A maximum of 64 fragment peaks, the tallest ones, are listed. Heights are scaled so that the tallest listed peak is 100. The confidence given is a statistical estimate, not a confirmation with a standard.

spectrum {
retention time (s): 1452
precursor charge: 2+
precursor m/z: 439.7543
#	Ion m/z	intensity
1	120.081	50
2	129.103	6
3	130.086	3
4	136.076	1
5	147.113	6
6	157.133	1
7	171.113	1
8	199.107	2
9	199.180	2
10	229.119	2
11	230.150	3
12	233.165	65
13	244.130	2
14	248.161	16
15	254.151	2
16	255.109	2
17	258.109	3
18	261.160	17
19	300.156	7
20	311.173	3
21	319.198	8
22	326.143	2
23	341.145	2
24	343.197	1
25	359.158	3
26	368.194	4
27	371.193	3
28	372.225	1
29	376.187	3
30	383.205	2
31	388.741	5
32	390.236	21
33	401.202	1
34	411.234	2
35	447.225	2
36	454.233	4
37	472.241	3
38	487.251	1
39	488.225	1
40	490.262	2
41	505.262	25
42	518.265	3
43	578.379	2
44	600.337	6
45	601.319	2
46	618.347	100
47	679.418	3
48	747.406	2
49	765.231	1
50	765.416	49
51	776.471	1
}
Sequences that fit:
1. LFLDAATK: near certain
Precursor error: +3.6 ppm
Share of listed intensity explained: 89%
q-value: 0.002
Organism: Methanococcus maripaludis
Precursor neutral mass: 877.494 Da
Explained peaks:
* 147.113 = y_1 +K
* 248.161 = y_2 +T
* 319.198 = y_3 +A
* 390.236 = y_4 +A
* 505.262 = y_5 +D
* 618.347 = y_6 +L
* 765.416 = y_7 +F
* 261.160 = b_2 +LF
* 129.103 = y_1-H2O
* 130.086 = y_1-NH3
* 230.150 = y_2-H2O
* 372.225 = y_4-H2O
* 487.251 = y_5-H2O
* 244.130 = y_5-H2O++
* 600.337 = y_6-H2O
* 601.319 = y_6-NH3
* 747.406 = y_7-H2O
* 233.165 = a_2
* 229.119 = internal-LD
* 258.109 = internal-DAA
* 300.156 = internal-LDA
* 359.158 = internal-DAAT
* 371.193 = internal-LDAA
* 376.187 = internal-FLD
* 447.225 = internal-FLDA
* 120.081 = immonium F

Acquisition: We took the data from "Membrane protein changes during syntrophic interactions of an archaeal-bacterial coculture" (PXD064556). Organisms in this study: Nitratidesulfovibrio vulgaris str. Hildenborough and Methanococcus maripaludis S2. Sample conditions: treatment: monoculture; material: whole cells; medium: CCMA medium, anaerobic, 37 °C; time: stationary phase. The digest was prepared with trypsin. Instrument = Orbitrap Exploris 480; fragmentation = HCD.